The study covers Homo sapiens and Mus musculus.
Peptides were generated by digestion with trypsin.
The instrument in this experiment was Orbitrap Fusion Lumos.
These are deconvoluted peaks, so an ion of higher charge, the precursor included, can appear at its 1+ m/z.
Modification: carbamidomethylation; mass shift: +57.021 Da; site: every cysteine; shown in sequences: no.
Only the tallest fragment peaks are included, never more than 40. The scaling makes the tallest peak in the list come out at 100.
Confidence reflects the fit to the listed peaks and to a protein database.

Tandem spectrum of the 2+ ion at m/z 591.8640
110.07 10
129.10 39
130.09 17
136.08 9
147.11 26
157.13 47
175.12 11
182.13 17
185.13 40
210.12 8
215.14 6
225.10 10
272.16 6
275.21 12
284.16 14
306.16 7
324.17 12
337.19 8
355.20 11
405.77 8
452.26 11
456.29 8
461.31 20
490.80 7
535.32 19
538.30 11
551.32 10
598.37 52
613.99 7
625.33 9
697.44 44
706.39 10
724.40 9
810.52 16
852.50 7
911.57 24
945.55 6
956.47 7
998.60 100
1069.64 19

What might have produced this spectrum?
LASTLVHSVKK
Confidence: 0.99

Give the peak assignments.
{"147.11": "y1 +K", "275.21": "y2 +K", "461.31": "y4 +SV", "598.37": "y5 +H", "697.44": "y6 +V", "810.52": "y7 +L", "405.77": "y7^2", "911.57": "y8 +T", "456.29": "y8^2", "998.60": "y9 +S", "1069.64": "y10 +A", "535.32": "y10^2", "185.13": "b2 +LA", "272.16": "b3 +S", "129.10": "y1-H2O", "130.09": "y1-NH3", "490.80": "y9-H2O^2", "355.20": "b4-H2O", "157.13": "a2", "215.14": "TL internal", "225.10": "HS internal", "306.16": "VHS-H2O internal", "324.17": "VHS internal", "452.26": "HSVK internal", "110.07": "immonium H"}

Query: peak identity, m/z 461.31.
For m/z 461.31, the assignment is y4: the last 4 residues (SVKK), charge 1+.

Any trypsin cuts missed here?
The count is 1, after K10.

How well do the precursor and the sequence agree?
The error is +0.2 ppm relative to the theoretical m/z of 591.8639.

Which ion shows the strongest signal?
m/z 998.60, ion y9, the last 9 residues (STLVHSVKK), charge 1+.